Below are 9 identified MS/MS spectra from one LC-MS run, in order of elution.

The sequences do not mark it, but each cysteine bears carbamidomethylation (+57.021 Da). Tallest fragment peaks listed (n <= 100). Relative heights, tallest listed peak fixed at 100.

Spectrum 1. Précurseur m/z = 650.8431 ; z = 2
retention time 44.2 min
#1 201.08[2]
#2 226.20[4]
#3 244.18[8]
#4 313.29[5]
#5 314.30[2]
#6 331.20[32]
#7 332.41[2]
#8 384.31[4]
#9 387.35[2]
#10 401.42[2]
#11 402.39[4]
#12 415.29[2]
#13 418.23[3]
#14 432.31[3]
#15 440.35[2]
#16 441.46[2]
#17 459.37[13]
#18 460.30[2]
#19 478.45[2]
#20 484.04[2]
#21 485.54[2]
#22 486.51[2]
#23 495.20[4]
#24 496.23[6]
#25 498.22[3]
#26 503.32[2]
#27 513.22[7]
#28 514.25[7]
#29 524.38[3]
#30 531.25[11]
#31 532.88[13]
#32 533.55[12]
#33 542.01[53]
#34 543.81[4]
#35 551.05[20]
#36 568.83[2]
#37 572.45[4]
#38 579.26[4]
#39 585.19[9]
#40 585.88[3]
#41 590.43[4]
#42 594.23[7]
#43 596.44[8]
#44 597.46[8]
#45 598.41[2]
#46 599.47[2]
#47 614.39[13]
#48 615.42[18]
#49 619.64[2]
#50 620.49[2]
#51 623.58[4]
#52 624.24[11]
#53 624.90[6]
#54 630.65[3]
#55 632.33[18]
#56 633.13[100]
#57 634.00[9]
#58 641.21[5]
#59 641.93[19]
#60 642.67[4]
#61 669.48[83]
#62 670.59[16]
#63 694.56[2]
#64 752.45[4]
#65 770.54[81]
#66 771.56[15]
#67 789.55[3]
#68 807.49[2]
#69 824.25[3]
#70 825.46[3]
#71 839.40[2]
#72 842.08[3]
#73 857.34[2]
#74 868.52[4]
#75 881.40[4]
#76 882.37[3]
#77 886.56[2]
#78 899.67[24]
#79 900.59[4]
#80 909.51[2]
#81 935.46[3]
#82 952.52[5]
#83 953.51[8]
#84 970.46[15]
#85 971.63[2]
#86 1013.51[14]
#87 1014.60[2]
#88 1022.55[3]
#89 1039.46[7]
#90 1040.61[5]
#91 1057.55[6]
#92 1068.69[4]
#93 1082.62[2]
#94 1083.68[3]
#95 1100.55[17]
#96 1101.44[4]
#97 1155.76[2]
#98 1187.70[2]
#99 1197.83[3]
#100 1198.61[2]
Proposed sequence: LSSNETPLGASPK, confident, 99%
Peak assignments: 669.48 = y7 | 770.54 = y8 | 542.01 = y11-H2O(2+) | 331.20 = y3 | 899.67 = y9 or b9 | 551.05 = y11(2+) | 641.93 = parent-H2O(2+) | 632.33 = b6 | 1100.55 = y11 | 670.59 = y7+i | 771.56 = y8+i | 970.46 = b10 | 1013.51 = y10 | 614.39 = b6-H2O | 459.37 = y5 | 531.25 = b5 | 244.18 = y2 | 953.51 = b10-NH3 | 513.22 = b5-H2O | 1039.46 = b11-H2O | 1057.55 = b11 | 313.29 = y3-H2O | 952.52 = b10-H2O | 1101.44 = y11+i | 752.45 = y8-H2O | 226.20 = y2-H2O | 572.45 = y6 | 825.46 = b8-NH3 | 460.30 = y5+i | 1014.60 = y10+i | 201.08 = b2 | 1187.70 = y12 | 503.32 = a5 | 971.63 = b10+i | 1082.62 = y11-H2O

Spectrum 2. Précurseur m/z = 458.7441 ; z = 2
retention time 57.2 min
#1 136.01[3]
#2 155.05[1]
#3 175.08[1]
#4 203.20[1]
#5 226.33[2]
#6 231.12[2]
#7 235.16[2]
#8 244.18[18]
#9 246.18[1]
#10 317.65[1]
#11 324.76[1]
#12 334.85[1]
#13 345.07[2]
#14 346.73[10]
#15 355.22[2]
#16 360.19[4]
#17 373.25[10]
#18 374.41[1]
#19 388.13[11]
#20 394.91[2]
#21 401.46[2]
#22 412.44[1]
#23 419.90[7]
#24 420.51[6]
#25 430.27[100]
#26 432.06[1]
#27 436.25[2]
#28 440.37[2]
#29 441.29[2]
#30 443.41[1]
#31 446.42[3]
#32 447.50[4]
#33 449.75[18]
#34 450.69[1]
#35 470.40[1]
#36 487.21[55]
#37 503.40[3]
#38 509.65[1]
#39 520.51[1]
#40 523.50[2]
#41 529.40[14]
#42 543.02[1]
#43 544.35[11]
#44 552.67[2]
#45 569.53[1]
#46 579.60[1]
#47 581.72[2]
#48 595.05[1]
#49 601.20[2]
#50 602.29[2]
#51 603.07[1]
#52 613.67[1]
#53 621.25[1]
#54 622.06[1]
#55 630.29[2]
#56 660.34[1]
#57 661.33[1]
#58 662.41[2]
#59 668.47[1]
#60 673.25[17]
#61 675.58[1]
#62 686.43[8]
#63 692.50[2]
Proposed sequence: [Gln->pyro-Glu]-QLYVGEPK, confident, 99%
Peak assignments: 430.27 = y4 | 487.21 = b4 | 449.75 = parent-H2O(2+) | 244.18 = y2 | 673.25 = b6 | 529.40 = y5 | 544.35 = b5 | 388.13 = b3 | 373.25 = y3 | 346.73 = y6(2+) | 360.19 = a3 | 136.01 = imm. Y | 355.22 = y3-H2O | 374.41 = y3+i

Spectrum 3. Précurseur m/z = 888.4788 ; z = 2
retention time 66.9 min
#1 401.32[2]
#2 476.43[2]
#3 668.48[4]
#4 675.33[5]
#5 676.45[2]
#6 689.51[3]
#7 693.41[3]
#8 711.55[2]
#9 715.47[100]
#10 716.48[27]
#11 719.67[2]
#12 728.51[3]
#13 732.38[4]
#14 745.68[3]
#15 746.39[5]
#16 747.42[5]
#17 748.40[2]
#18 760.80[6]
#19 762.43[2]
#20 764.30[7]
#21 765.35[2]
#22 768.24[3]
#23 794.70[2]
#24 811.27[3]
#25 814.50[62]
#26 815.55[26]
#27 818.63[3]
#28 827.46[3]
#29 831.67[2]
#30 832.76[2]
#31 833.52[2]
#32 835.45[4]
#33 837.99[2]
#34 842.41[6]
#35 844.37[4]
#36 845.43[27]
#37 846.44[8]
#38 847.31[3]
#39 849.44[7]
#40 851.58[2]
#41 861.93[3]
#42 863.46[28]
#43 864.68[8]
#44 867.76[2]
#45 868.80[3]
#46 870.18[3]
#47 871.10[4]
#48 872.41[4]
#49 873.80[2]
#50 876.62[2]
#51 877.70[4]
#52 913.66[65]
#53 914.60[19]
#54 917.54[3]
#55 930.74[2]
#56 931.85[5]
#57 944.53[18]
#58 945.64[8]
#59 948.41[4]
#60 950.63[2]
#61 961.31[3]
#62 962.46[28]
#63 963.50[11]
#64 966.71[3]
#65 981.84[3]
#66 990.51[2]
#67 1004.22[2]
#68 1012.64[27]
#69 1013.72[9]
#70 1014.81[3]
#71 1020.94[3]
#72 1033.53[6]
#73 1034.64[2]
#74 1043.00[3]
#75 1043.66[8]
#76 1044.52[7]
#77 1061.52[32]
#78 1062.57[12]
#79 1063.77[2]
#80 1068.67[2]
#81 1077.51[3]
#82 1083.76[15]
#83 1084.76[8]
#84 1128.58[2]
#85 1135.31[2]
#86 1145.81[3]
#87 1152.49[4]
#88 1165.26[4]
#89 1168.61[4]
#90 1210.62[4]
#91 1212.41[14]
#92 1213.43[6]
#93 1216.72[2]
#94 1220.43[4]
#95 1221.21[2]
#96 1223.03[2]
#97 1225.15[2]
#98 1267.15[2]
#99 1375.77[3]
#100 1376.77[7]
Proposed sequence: LTGEYEAVVVPAASEIK, confident, 99%
Peak assignments: 715.47 = y7 | 913.66 = y9 | 814.50 = y8 | 1061.52 = b10 | 962.46 = b9 | 863.46 = b8 | 1012.64 = y10 | 845.43 = b8-H2O | 716.48 = y7+i | 815.55 = y8+i | 914.60 = y9+i | 944.53 = b9-H2O | 1083.76 = y11 | 1062.57 = b10+i | 963.50 = b9+i | 1013.72 = y10+i | 1043.66 = b10-H2O | 945.64 = b9-H2O+i | 846.44 = b8-H2O+i | 1084.76 = y11+i | 764.30 = b7 | 1044.52 = b10-H2O+i | 675.33 = b6-H2O | 746.39 = b7-H2O | 1375.77 = y13 | 693.41 = b6 | 676.45 = b6-H2O+i | 765.35 = b7+i | 401.32 = b4 | 476.43 = y4

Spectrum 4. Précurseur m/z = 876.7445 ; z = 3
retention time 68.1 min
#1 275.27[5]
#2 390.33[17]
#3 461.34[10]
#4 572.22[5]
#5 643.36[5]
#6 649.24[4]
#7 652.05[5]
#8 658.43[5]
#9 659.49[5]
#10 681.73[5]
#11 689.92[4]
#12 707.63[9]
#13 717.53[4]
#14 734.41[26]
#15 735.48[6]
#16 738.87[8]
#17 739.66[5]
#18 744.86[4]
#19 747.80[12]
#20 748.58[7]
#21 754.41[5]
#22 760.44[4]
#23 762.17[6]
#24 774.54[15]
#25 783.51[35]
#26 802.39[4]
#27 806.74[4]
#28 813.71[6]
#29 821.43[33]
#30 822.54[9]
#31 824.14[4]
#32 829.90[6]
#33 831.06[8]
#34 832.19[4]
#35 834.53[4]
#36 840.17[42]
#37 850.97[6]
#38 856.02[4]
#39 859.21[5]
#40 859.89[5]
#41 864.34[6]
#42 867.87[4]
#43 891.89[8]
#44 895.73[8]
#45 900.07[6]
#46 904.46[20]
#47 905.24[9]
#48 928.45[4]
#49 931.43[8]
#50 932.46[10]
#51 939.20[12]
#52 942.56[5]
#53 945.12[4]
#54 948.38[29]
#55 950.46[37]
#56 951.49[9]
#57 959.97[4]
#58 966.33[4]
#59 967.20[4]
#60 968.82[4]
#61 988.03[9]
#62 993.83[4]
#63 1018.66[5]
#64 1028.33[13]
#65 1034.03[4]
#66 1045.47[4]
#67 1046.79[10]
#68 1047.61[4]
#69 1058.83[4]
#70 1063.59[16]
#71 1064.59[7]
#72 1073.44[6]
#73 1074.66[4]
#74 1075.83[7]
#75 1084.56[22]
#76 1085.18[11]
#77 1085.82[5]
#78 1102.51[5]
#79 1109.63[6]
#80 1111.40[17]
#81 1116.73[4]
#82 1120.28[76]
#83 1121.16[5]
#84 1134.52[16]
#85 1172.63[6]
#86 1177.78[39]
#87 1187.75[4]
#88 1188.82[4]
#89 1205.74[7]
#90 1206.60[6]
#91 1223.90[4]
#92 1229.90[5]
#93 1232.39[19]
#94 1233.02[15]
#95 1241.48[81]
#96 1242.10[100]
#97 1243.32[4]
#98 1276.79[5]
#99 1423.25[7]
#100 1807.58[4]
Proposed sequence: SYAGKVDGDSESQVAAIESCIADGAK, fairly confident, 90%
Peak assignments: 1241.48 = b25(2+) | 1120.28 = b22(2+) | 840.17 = b17(2+) | 1177.78 = b23(2+) | 950.46 = y9 | 783.51 = b16(2+) | 821.43 = y8 | 948.38 = b19(2+) | 734.41 = y7 | 1084.56 = b21(2+) | 904.46 = b18(2+) | 390.33 = y4 | 1111.40 = b22-H2O(2+) or b22-NH3(2+) | 1134.52 = y11 | 1063.59 = y10 | 1233.02 = b25-H2O(2+) or b25-NH3(2+) | 774.54 = b16-H2O(2+) | 1028.33 = b20(2+) | 939.20 = b19-H2O(2+) | 747.80 = b15(2+) | 461.34 = y5 | 932.46 = y9-H2O | 822.54 = y8+i | 951.49 = y9+i | 738.87 = b15-H2O(2+) | 895.73 = b18-H2O(2+) | 831.06 = b17-H2O(2+) | 1064.59 = y10+i | 1205.74 = y12 | 735.48 = y7+i | 1109.63 = b11 | 1206.60 = y12+i | 275.27 = y3 | 1045.47 = y10-H2O

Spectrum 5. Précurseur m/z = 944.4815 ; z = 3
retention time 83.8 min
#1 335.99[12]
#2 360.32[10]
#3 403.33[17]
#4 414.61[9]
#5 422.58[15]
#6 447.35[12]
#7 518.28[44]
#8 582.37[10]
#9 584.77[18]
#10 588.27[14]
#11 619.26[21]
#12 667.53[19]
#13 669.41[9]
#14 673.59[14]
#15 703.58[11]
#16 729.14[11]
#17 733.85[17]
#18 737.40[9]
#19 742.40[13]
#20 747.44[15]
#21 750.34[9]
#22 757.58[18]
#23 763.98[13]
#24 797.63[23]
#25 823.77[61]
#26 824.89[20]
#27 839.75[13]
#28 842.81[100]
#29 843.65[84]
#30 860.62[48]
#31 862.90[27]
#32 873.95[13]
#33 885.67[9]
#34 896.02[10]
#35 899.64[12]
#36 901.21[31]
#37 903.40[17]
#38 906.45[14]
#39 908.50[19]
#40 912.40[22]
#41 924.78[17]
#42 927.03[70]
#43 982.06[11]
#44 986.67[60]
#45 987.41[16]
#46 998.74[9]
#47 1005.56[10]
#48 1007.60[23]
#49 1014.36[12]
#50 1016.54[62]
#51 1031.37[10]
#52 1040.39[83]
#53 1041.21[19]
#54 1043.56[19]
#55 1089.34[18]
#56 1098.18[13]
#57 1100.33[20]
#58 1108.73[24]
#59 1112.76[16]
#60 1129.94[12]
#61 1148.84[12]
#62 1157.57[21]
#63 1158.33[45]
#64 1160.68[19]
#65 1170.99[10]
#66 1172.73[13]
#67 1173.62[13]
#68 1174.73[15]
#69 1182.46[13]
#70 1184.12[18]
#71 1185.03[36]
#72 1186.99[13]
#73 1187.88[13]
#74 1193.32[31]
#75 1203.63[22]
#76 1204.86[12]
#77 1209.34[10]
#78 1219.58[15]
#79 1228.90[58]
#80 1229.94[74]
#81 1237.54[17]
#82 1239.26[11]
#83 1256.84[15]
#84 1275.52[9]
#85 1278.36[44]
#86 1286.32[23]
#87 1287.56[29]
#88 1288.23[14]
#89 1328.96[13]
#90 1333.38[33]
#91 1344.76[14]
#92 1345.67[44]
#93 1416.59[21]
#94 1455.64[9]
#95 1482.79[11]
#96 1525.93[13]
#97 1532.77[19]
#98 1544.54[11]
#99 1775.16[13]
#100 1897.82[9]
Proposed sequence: NQIDQGADVVYAAAGATGLGVLQTAADNK, confident, 99%
Peak assignments: 1040.39 = b10 | 1016.54 = y10 | 823.77 = b17(2+) | 986.67 = b21(2+) | 1228.90 = b26(2+) | 860.62 = y8 | 518.28 = y5 | 1345.67 = b13 | 1193.32 = b25(2+) | 1287.56 = y13 | 1286.32 = b27(2+) or y27-H2O(2+) | 1203.63 = b11 | 1157.57 = b24(2+) | 619.26 = y6 | 1416.59 = b14 | 1041.21 = b10+i | 908.50 = b19(2+) | 747.44 = y7 | 1098.18 = b23-H2O(2+) | 763.98 = b16-H2O(2+) | 447.35 = y4 | 899.64 = b19-H2O(2+) | 1148.84 = b24-H2O(2+) | 582.37 = b5-NH3 | 737.40 = b15(2+)

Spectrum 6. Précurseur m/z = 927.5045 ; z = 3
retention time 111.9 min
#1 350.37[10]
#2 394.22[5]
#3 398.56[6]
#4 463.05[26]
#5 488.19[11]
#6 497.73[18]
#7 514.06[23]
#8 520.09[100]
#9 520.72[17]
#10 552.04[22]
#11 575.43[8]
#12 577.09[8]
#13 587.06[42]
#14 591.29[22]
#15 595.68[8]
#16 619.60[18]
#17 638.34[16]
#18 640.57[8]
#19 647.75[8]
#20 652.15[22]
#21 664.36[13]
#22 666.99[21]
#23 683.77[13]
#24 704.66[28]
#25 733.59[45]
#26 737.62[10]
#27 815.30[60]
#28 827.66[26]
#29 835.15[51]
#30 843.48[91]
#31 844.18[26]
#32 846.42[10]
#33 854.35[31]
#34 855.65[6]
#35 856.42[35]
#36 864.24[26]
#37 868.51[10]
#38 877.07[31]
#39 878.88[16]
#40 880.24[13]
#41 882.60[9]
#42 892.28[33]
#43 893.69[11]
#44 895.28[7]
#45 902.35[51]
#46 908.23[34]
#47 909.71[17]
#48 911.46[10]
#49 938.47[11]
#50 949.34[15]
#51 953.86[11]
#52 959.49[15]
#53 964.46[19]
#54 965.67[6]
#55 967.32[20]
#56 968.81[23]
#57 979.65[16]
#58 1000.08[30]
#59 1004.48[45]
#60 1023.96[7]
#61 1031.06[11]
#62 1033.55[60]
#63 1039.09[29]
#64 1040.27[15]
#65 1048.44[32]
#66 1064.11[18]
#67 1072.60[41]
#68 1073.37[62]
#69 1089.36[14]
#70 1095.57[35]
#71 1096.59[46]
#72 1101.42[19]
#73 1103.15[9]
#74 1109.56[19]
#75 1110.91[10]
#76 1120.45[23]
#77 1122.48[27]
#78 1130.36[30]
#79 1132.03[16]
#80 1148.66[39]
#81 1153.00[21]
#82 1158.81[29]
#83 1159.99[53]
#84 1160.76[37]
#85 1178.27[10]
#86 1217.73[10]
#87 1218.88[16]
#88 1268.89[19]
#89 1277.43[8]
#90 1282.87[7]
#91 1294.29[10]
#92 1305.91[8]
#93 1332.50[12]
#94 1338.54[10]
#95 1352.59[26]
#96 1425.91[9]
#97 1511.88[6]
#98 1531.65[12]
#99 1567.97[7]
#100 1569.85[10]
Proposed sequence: ITPGDTAVVLGAGPIGTMVAIAALAGGCAR, fairly confident, 90%
Peak assignments: 520.09 = y5 | 843.48 = y18(2+) | 815.30 = y17(2+) | 1159.99 = b26(2+) | 902.35 = b20-H2O(2+) | 1095.57 = b12 or b24(2+) | 854.35 = b9 | 1039.09 = b23(2+) | 463.05 = y4 | 591.29 = y6 | 967.32 = b10 | 964.46 = y21(2+) | 878.88 = y19(2+) | 959.49 = y10 | 1531.65 = y16 | 846.42 = y9 | 911.46 = b20(2+)

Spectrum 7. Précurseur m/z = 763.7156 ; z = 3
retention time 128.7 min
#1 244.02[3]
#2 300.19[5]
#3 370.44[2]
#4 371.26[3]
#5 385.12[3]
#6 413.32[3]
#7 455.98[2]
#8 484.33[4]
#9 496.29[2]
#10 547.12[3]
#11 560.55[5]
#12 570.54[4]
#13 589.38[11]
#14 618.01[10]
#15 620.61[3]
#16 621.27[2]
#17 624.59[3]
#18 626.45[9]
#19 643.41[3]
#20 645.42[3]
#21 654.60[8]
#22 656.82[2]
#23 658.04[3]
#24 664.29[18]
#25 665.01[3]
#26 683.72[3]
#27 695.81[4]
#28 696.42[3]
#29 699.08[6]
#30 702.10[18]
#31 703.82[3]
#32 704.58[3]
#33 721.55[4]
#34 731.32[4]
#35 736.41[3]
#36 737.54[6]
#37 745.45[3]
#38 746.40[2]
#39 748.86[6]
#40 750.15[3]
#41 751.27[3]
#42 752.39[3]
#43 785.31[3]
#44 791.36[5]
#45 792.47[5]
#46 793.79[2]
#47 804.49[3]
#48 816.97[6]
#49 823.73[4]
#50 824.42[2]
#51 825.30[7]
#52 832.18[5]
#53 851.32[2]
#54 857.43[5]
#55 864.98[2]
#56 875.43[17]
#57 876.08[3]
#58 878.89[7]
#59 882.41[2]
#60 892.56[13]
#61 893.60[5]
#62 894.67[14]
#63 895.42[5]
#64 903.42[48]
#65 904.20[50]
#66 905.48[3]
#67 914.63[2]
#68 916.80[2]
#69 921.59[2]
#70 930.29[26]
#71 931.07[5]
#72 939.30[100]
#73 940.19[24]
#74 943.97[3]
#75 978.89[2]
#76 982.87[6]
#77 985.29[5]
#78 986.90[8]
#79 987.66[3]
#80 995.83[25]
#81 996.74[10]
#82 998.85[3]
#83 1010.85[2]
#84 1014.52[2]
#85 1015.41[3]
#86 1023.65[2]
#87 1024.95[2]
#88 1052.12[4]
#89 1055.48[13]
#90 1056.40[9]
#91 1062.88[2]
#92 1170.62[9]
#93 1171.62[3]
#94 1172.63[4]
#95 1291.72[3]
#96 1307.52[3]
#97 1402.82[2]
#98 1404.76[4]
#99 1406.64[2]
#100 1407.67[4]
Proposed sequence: ADIIAGTIKVHDYTSDNACPK, confident, 99%
Peak assignments: 939.30 = y17(2+) | 903.42 = y16(2+) | 930.29 = y17-H2O(2+) | 995.83 = y18(2+) | 702.10 = y19(3+) | 664.29 = y18(3+) | 894.67 = y16-H2O(2+) | 892.56 = y8 | 1055.48 = y9 | 589.38 = y5 | 618.01 = b12(2+) | 1056.40 = y9+i | 626.45 = y17(3+) | 1170.62 = y10 | 654.60 = y11(2+) | 737.54 = b8-H2O | 300.19 = b3 | 791.36 = y7 | 893.60 = y8+i | 560.55 = b11(2+) | 484.33 = b5 | 1052.12 = y19(2+) | 1171.62 = y10+i | 750.15 = b14(2+) | 1307.52 = y11 | 413.32 = b4 | 1023.65 = b19(2+) | 1406.64 = y12

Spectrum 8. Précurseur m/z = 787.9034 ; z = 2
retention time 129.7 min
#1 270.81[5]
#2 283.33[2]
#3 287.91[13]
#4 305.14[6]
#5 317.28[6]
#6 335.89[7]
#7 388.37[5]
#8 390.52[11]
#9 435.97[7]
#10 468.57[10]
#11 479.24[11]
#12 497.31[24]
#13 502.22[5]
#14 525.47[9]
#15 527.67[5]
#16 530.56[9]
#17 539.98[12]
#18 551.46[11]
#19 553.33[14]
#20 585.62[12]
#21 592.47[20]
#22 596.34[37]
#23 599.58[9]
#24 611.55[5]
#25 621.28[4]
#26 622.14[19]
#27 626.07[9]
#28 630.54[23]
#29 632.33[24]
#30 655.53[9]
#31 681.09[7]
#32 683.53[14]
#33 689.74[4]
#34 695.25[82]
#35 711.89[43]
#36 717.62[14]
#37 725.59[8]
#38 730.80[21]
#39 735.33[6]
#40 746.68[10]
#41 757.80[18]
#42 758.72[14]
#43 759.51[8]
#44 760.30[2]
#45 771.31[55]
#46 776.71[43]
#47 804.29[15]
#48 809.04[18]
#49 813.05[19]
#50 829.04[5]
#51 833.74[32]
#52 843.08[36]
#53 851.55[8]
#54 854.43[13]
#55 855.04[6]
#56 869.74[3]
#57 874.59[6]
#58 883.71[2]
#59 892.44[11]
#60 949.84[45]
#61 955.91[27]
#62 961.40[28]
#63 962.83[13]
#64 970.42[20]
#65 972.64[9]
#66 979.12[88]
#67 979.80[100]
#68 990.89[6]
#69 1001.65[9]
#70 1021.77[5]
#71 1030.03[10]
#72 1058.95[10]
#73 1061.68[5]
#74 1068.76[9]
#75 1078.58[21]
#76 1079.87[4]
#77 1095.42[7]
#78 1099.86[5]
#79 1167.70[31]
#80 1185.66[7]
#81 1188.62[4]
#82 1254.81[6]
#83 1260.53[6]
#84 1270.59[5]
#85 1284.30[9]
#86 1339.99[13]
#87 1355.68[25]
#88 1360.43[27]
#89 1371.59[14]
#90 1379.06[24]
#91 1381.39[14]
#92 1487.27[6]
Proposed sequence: ADFYVSFDNKAIGK, fairly confident, 90%
Peak assignments: 979.80 = y9 | 695.25 = y12(2+) | 596.34 = b5 | 497.31 = b4 | 630.54 = y6 | 1078.58 = y10 | 683.53 = b6 | 1371.59 = b12 | 539.98 = y10(2+) | 892.44 = y8 | 479.24 = b4-H2O | 655.53 = a6 | 317.28 = y3 | 874.59 = y8-H2O | 1061.68 = y10-NH3 | 388.37 = y4

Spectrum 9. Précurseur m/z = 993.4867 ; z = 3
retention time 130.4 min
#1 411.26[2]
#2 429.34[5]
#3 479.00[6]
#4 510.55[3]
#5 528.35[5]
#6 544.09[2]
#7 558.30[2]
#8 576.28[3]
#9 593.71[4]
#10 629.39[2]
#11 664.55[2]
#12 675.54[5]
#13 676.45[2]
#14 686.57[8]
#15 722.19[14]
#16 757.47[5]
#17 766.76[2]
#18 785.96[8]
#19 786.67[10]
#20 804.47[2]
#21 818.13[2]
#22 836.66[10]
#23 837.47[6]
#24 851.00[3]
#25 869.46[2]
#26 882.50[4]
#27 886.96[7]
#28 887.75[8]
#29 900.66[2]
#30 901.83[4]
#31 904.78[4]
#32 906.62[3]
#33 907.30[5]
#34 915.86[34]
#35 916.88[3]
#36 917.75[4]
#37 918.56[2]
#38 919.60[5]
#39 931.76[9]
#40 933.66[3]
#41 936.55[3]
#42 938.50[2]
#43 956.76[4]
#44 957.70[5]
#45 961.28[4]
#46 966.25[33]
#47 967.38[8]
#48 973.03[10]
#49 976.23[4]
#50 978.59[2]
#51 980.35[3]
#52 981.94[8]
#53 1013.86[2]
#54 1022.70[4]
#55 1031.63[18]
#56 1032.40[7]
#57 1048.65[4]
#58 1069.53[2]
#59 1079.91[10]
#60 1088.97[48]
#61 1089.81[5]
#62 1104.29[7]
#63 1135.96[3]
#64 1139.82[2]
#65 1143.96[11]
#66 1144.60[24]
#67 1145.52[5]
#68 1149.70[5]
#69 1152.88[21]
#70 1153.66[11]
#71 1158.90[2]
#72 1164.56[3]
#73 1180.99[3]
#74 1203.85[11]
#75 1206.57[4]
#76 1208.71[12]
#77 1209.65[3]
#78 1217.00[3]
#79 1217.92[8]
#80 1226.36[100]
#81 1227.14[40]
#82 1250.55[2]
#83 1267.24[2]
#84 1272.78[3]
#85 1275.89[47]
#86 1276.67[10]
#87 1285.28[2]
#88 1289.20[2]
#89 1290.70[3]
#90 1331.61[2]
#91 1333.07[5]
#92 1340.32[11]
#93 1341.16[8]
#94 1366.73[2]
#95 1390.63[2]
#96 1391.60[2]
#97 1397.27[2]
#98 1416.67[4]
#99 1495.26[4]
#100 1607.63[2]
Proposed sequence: ADIEVFQNMTGTTGAAWNDPVRGGELTK, confident, 99%
Peak assignments: 1226.36 = y23(2+) | 1088.97 = y21(2+) | 1275.89 = y24(2+) | 915.86 = y18(2+) | 966.25 = y19(2+) | 1152.88 = y22(2+) | 1031.63 = y20(2+) | 722.19 = y13(2+) | 1340.32 = y25(2+) | 1143.96 = y22-H2O(2+) or y22-NH3(2+) | 1079.91 = y21-H2O(2+) or y21-NH3(2+) | 836.66 = y16(2+) | 931.76 = y26(3+) | 686.57 = y12(2+) | 785.96 = y15(2+) | 886.96 = y17(2+) | 757.47 = y14(2+) | 528.35 = b5 | 1149.70 = b10 | 429.34 = b4 | 1048.65 = b9 | 1206.57 = b11 | 1416.67 = b27(2+) | 1607.63 = b16 | 411.26 = b4-H2O | 938.50 = y9-H2O

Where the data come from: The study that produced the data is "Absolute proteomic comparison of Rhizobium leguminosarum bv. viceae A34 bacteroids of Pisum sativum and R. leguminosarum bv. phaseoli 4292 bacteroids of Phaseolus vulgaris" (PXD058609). Bacteroid proteomes of near isogenic Rhizobium leguminosarum strains were compared between pea nodules (bv. viciae A34) and common bean nodules (bv. phaseoli 4292). Absolute protein abundance was measured with a Hi3 spike-in standard, using three biological replicates each run three times. Bacteroids purified from nodules, proteins acetone-precipitated, reduced, alkylated, digested with trypsin/Lys-C, spiked with Hi3 Phos B standard; nanoACQUITY UPLC 100 min gradient, LTQ-Orbitrap. Sample details: material: root nodule bacteroids. For digestion, trypsin was used. Peptides were fragmented with CID and the spectra were recorded on LTQ Orbitrap. The fragment scans are low resolution (about ±0.5 m/z).